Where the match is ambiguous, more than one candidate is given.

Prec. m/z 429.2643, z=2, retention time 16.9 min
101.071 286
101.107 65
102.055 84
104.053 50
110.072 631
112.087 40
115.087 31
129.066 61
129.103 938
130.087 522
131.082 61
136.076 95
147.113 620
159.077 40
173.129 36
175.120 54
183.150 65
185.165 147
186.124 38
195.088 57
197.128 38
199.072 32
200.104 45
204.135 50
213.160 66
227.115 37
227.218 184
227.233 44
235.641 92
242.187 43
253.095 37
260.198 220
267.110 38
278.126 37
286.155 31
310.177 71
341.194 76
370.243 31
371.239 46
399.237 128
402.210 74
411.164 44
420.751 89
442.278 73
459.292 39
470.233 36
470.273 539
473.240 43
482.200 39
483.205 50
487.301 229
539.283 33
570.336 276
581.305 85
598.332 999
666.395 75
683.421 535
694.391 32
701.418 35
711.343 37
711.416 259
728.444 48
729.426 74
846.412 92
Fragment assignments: 147.11 (y1 +K), 260.20 (y2 +L), 459.29 (y4 +AQ), 701.42 (y6 +EI), 286.16 (b2 +RE), 399.24 (b3 +I), 470.27 (b4 +A), 235.64 (b4^2+), 598.33 (b5 +Q), 711.42 (b6 +L), 129.10 (y1-H2O), 130.09 (y1-NH3), 242.19 (y2-H2O), 370.24 (y3-H2O), 581.31 (b5-NH3), 694.39 (b6-NH3), 371.24 (a3), 442.28 (a4), 570.34 (a5), 683.42 (a6), 420.75 (prec-NH3^2+), 200.10 (int AQ), 101.07 (immonium Q), 101.11 (immonium K), 102.06 (immonium E), 112.09 (immonium R-NH3)
Candidates: {"REIAQLK": "99%"}
PTMs: none
Chemical formula: C37H68N12O11
Calculated mass: 856.5131 Da
Matched intensity: 68%
Backbone bonds with an ion: 6 of 6

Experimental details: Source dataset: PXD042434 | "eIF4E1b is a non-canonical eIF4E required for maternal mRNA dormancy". The sample was taken from Danio rerio. Enzyme: trypsin. Tandem mass spectra were obtained by HCD.